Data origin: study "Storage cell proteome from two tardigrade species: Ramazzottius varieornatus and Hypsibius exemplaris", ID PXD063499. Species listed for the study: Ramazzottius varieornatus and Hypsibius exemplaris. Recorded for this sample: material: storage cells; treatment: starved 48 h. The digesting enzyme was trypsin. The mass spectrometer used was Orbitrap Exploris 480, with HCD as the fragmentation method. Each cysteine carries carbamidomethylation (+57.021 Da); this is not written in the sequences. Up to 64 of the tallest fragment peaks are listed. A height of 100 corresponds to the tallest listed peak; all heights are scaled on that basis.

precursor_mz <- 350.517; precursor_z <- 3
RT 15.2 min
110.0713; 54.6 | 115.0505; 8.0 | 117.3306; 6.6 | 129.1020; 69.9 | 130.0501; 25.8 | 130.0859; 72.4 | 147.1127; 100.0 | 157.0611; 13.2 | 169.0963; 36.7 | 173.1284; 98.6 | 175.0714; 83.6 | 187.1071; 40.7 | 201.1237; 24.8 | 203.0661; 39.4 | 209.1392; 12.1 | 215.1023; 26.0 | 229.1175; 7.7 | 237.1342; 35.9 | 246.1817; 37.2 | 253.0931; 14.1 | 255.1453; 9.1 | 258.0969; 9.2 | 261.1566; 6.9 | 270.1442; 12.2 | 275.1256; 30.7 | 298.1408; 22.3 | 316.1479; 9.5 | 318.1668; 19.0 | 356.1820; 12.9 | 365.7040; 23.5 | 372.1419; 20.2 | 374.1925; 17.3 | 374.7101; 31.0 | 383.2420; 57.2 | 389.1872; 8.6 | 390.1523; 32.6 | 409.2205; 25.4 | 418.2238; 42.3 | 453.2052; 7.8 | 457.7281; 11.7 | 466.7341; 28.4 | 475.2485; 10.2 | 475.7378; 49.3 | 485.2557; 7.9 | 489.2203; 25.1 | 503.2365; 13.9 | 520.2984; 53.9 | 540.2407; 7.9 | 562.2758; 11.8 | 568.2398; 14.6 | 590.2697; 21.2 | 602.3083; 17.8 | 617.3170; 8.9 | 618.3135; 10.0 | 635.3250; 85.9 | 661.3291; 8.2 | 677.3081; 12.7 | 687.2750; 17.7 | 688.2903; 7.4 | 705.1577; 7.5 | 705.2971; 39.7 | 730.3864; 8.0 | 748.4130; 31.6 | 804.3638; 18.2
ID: VDSLDHHVK (prob. 0.99)
Modifications: none | Chemical formula: C45H72N14O15 | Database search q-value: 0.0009 | Protein match: hydroxyacylglutathione hydrolase (RvY_13718-1, A0A1D1VNV0) | Position in protein: 128-136
Assignments: [(147.11, "y1"), (246.18, "y2"), (383.24, "y3"), (520.30, "y4"), (635.33, "y5"), (318.17, "y5^2"), (748.41, "y6"), (374.71, "y6^2"), (418.22, "y7^2"), (475.74, "y8^2"), (215.10, "b2"), (804.36, "b7"), (129.10, "y1-H2O"), (130.09, "y1-NH3"), (617.32, "y5-H2O"), (365.70, "y6-H2O^2"), (409.22, "y7-H2O^2"), (466.73, "y8-H2O^2"), (187.11, "a2"), (173.13, "int. SL-CO"), (175.07, "int. DS-CO"), (201.12, "int. SL"), (203.07, "int. DS"), (209.14, "int. HV-CO"), (229.12, "int. LD"), (237.13, "int. HV"), (253.09, "int. DH"), (275.13, "int. HH"), (298.14, "int. DSL-H2O"), (316.15, "int. DSL"), (374.19, "int. HHV"), (390.15, "int. DHH"), (489.22, "int. DHHV"), (503.24, "int. LDHH"), (110.07, "immonium H")]